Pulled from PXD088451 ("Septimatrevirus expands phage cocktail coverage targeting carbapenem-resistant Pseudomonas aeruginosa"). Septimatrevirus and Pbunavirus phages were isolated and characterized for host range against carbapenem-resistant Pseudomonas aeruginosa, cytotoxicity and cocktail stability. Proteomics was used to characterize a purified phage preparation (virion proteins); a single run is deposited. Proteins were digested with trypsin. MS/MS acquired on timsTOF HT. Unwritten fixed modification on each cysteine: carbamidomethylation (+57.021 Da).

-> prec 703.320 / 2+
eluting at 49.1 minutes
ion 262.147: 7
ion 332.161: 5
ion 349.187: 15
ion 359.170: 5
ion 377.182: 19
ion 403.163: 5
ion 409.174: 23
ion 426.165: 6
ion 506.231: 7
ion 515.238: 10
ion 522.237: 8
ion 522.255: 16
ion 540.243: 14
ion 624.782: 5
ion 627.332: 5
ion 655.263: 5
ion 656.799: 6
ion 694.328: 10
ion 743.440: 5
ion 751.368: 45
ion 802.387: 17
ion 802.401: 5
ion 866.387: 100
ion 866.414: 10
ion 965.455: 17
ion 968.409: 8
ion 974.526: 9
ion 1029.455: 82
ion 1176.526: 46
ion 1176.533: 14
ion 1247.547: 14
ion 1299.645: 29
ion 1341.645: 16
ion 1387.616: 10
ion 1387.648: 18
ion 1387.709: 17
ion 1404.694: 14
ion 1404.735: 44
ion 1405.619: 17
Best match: GTAFYDTQIM(+15.99)DK
How sure: 99%
Chemical formula: C61H92N14O22S | Bonds covered: 7 of 11 | Precursor neutral mass: 1404.625 Da
What each peak is:
| m/z | ion |
|---|---|
| 409.174 | y3 |
| 522.255 | y4 |
| 751.368 | y6 |
| 866.387 | y7 |
| 1029.455 | y8 |
| 515.238 | y8++ |
| 1176.526 | y9 |
| 1247.547 | y10 |
| 377.182 | b4 |
| 540.243 | b5 |
| 655.263 | b6 |
| 802.387 | y7-CH4SO |
| 965.455 | y8-CH4SO |
| 506.231 | y8-H2O++ |
| 359.170 | b4-H2O |
| 522.237 | b5-H2O |
| 349.187 | a4 |
| 1405.619 | precursor |
| 426.165 | FYD internal |